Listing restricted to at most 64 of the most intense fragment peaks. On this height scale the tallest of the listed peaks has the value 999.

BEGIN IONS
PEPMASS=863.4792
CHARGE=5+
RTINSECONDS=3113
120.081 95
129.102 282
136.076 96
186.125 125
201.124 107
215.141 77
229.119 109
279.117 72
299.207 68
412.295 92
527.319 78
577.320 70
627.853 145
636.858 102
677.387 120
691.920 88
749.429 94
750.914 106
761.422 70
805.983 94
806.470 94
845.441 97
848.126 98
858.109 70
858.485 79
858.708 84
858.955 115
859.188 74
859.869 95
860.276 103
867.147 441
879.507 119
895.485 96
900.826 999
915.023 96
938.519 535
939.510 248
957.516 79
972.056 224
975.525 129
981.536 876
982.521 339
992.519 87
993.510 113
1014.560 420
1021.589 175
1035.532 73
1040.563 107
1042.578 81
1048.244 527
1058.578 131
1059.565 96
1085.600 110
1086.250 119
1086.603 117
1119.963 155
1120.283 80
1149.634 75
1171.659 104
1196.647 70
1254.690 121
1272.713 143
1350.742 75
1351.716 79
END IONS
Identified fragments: 1014.560: y9 | 691.920: y12^2 +LVR | 749.429: y13^2 +D | 805.983: y14^2 +L | 879.507: y15^2 +F | 915.023: y16^2 +A | 972.056: y17^2 +N | 1021.589: y18^2 +V | 848.126: y22^3 | 867.147: y23^3 +G | 1350.742: y24^2 +T | 900.826: y24^3 | 938.519: y25^3 +I | 981.536: y26^3 +E | 1048.244: y28^3 +TV | 186.125: b2 +GK | 299.207: b3 +I | 412.295: b4 +I | 527.319: b5 +D | 957.516: b9 | 1058.578: b10 +T | 1171.659: b11 +L | 1272.713: b12 +T | 636.858: b12^2 | 750.914: b14^2 +VE | 939.510: b26^3 | 1040.563: b10-18 | 577.320: b11-18^2 | 1254.690: b12-18 | 627.853: b12-18^2 | 677.387: b13-18^2 | 859.869: p-18^5 | 201.124: int(LS) | 215.141: int(TL) | 229.119: int(ID) | 120.081: imm F
Peptide call: GKIIDLSTETLTVEITGDEQKVNAFLDLVRPMGIKEIAR
How sure: confident
PTMs: none; Formula: C190H322N50O61S; Calculated monoisotopic mass: 4312.3352 Da; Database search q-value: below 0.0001; Organism: Methanococcus maripaludis

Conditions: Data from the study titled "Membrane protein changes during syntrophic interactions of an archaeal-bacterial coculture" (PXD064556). Species listed for the study: Nitratidesulfovibrio vulgaris str. Hildenborough and Methanococcus maripaludis S2. Proteolytic enzyme: trypsin. Recorded with HCD fragmentation (instrument: Orbitrap Exploris 480).